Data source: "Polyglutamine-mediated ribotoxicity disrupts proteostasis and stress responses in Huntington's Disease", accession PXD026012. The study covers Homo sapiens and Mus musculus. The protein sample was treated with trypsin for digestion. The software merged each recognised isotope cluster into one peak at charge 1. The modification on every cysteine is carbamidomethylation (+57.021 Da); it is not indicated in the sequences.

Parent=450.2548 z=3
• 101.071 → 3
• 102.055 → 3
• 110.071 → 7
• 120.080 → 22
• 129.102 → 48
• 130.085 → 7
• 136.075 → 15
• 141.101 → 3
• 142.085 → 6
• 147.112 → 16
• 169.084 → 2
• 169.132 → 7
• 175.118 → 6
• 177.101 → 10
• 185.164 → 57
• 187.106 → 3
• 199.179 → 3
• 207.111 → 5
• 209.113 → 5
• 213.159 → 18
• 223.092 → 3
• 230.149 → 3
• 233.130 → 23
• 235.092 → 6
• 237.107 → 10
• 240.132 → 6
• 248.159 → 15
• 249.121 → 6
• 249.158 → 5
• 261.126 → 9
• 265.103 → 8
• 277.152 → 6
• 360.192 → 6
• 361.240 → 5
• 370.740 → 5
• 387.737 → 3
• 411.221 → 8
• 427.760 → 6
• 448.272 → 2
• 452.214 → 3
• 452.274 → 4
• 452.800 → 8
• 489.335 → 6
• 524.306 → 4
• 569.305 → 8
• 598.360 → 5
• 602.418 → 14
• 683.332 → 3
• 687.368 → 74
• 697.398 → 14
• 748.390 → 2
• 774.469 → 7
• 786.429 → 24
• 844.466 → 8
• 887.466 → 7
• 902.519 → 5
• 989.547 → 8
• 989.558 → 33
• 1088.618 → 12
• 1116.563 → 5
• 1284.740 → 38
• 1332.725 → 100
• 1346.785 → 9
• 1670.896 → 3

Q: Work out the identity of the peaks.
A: 129.10 -> y(1)-H2O; 130.09 -> y(1)-NH3; 147.11 -> y(1); 230.15 -> y(2)-H2O; 233.13 -> a(2); 248.16 -> y(2); 261.13 -> b(2); 360.19 -> b(3); 361.24 -> y(3); 387.74 -> y(7) 2+; 489.34 -> y(4); 602.42 -> y(5); 683.33 -> b(8)-CH4SO; 774.47 -> y(7); 902.52 -> y(9); 989.56 -> y(10); 1088.62 -> y(11)

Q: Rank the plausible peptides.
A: {"M[Oxidation]LVSGAGDIKLTK": "almost certain, 99%"}

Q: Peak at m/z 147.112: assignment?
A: Identity of m/z 147.112: y(1) - the last residue (K), charge 1+.

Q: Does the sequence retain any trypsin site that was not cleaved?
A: 1, located after K10.

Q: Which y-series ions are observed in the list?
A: y1, y2, y3, y4, y5, y7, y9, y10 and y11.